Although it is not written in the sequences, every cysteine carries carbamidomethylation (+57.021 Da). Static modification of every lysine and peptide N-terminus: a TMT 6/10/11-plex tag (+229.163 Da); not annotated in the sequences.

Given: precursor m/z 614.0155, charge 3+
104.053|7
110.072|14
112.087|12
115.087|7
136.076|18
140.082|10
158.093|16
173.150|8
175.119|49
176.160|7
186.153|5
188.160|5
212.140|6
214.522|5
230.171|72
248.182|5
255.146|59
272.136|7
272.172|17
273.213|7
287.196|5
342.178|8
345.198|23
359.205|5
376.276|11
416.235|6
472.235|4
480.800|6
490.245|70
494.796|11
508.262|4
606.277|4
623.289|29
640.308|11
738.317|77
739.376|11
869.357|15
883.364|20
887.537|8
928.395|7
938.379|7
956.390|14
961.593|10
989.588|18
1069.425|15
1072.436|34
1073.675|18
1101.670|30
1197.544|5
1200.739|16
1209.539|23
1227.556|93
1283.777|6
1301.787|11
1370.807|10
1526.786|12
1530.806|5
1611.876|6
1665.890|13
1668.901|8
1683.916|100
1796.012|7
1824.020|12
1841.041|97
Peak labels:
175.119,y1
640.308,y5
739.376,y6
287.196,b1
416.235,b2
887.537,b4
494.796,b5^2+
1101.670,b6
1200.739,b7
1301.787,b8
158.093,y1-NH3
272.136,y2-NH3
1283.777,b8-H2O
1370.807,b9-H2O
1073.675,a6
112.087,R-NH3 immonium
136.076,Y immonium
230.171,cleaved tag
Interpretation: GEKNTIVTSYNR
ID confidence: 99%
Modified residues: only the fixed ones
Monoisotopic mass: 1839.0256 Da
Explained intensity: 26%
Bond coverage: 8 of 11
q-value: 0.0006
Protein match: Aconitate hydratase, mitochondrial (ACO2, Q99798)
Location: 463-474
Residues whose order the peaks leave open: K3-N4, S9-N11

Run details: The sample was prepared from Homo sapiens. Recorded for this sample: strain: iPSC line with NKX2-1 GFP and SFTPC tdTomato reporters; material: iPSC-derived alveolar epithelial type 2 cells; genotype: doxycycline-inducible KRAS G12D in AAVS1; extract: whole proteome; tmt mix: doxycycline vs vehicle. Protease: trypsin. The instrument was Q Exactive HF-X. These are deconvoluted peaks, so an ion of higher charge, the precursor included, can appear at its 1+ m/z.